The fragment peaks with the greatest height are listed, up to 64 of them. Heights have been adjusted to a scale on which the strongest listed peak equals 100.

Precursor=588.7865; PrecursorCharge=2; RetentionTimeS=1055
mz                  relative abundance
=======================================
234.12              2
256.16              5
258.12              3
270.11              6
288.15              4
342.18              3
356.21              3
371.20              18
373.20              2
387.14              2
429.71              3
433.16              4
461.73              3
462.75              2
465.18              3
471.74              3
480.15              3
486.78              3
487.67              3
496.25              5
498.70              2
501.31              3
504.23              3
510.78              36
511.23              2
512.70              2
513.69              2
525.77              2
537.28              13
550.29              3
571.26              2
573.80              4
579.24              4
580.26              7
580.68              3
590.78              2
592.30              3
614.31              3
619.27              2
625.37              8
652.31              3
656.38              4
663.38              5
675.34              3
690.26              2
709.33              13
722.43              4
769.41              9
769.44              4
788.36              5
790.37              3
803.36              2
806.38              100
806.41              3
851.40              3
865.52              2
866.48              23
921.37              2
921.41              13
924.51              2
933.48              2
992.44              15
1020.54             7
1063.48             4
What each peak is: 537.28 y4 | 652.31 y5 +D | 709.33 y6 +G | 806.38 y7 +P | 921.41 y8 +D | 992.44 y9 +A | 1063.48 y10 +A | 256.16 b3 +LAA | 371.20 b4 +D | 803.36 b8 | 788.36 y7-18 | 580.26 parent-17^2 | 270.11 DPG internal
Match: LAADPGDYQAR, confident, 99%
Modified residues: none | Molecular formula: C50H77N15O18 | Calculated mass: 1175.5571 Da | Error: +1.1 ppm | Protein match: Thioredoxin (trx-2, Q579B4) | Species: Brucella abortus | Measured neutral mass: 1175.558 Da

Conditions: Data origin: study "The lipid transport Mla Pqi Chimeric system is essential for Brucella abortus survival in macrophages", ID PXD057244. In terms of species, the sample is from Brucella abortus. The sample: material: cell lysate; extract: Strep-tag affinity pull-down of MpcA (MagStrep XT beads). The enzyme used for digestion was trypsin. Acquired on timsTOF Pro.